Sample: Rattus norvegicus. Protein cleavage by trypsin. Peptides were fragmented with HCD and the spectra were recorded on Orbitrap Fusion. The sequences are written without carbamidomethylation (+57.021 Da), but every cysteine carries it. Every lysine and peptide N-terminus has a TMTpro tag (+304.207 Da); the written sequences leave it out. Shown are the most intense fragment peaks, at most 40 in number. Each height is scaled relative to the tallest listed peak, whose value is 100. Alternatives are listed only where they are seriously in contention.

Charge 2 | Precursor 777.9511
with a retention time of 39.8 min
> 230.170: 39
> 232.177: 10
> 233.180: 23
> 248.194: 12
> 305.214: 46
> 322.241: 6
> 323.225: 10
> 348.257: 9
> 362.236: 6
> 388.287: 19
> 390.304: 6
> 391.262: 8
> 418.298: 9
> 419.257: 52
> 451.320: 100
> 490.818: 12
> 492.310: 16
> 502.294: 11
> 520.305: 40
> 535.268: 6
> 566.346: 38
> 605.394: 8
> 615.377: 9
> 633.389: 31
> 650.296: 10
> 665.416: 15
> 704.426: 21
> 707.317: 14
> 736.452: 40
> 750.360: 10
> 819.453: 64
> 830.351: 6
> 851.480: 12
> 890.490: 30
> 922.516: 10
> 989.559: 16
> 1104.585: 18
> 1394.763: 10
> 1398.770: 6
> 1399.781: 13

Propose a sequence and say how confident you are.
NTLADAVDK - high, 99%

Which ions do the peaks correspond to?
y1 at 451.320, y2 at 566.346, y3 at 665.416, y4 at 736.452, y5 at 851.480, y6 at 922.516, b1 at 419.257, b2 at 520.305, b3 at 633.389, b4 at 704.426, b5 at 819.453, b6 at 890.490, b7 at 989.559, b8 at 1104.585, b2-H2O at 502.294, b3-H2O at 615.377, a1 at 391.262, a2 at 492.310, a3 at 605.394, cleaved tag at 305.214